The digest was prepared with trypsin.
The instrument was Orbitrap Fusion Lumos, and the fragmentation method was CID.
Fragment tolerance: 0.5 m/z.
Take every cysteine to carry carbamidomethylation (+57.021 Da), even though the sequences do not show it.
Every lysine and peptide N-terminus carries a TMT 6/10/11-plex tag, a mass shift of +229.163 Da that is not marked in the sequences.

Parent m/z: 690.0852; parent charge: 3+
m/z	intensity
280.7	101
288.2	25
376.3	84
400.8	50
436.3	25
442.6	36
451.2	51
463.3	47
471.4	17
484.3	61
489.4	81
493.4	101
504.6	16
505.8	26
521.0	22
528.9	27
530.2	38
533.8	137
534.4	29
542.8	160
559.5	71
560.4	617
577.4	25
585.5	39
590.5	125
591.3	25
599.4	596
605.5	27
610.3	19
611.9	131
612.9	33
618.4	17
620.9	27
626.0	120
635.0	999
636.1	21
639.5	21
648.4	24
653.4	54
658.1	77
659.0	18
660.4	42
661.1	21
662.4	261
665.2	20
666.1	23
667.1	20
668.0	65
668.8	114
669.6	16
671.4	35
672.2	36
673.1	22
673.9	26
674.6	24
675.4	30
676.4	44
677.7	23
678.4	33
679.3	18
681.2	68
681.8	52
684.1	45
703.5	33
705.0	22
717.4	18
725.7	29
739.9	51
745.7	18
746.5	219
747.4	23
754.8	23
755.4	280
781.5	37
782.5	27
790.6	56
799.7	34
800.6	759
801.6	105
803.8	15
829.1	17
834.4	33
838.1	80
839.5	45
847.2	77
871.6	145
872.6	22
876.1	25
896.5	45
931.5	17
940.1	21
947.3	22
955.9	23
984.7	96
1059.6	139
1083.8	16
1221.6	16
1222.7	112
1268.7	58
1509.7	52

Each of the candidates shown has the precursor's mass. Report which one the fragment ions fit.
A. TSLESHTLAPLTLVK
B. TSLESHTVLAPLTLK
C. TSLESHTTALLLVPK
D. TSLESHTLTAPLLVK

The answer is B, TSLESHTVLAPLTLK.

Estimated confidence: near certain, 99%
Fragment matches: 635.0 (b_10²⁺) | 800.6 (y_5) | 599.4 (b_9²⁺) | 542.8 (b_8²⁺ or y_8²⁺) | 871.6 (y_6) | 590.5 (y_3) | 626.0 (b_10-H2O²⁺) | 801.6 (y_5+i) | 984.7 (y_7) | 376.3 (y_1) | 489.4 (y_2) | 847.2 (b_14²⁺) | 1268.7 (b_10) | 790.6 (b_13²⁺) | 400.8 (y_5²⁺) | 660.4 (b_4) | 703.5 (y_4) | 591.3 (y_3+i) | 872.6 (y_6+i) | 705.0 (y_11²⁺) | 1083.8 (y_8)